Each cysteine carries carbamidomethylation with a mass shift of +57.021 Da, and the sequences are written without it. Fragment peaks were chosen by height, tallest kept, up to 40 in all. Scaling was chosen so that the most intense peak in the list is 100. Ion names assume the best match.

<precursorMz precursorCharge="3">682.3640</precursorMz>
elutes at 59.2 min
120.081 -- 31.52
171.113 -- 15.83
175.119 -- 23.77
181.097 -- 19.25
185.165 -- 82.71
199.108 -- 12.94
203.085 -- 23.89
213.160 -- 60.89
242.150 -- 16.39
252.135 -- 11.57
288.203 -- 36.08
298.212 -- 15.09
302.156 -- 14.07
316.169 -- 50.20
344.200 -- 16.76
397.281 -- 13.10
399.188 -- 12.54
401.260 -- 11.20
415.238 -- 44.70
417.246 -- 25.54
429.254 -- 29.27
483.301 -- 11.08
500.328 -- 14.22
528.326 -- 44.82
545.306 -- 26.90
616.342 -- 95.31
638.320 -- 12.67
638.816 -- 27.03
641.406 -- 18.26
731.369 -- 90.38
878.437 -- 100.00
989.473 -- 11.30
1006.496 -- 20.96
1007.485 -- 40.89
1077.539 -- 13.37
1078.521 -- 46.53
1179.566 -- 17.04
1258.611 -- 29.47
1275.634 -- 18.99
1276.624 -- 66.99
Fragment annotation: 120.081 (Imm-F), 171.113 (internal PT-CO), 175.119 (y1), 181.097 (internal PT-H2O), 185.165 (a2), 199.108 (internal PT), 203.085 (internal MA), 213.160 (b2), 242.150 (internal LQ), 288.203 (y2), 298.212 (internal ALL), 302.156 (internal VMA), 316.169 (internal MAL), 344.200 (b3), 399.188 (internal PTAQ[Deamidated]), 415.238 (b4), 417.246 (y3), 429.254 (internal MALL), 500.328 (a5), 528.326 (b5), 545.306 (y4), 616.342 (y5), 638.816 (y11 2+), 641.406 (b6), 731.369 (y6), 878.437 (y7), 989.473 (y8-H2O), 1007.485 (y8), 1078.521 (y9), 1179.566 (y10), 1258.611 (y11-H2O), 1276.624 (y11)
Assignment: IVMALLQPTAQ[Deamidated]FDAQELR
Match confidence: 0.95
Lower-ranked matches: none
Calculated mass: 2044.0663 Da
Precursor error: +1.9 ppm
Matched intensity: 91%
Source protein: Annexin A9 (ANXA9, O76027)
Position in protein: 106-123
Order not fixed by the main ion series: I1-V2

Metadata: Sample source (organism): Homo sapiens. Digestion protease: trypsin. The technique used to fragment the peptides was HCD.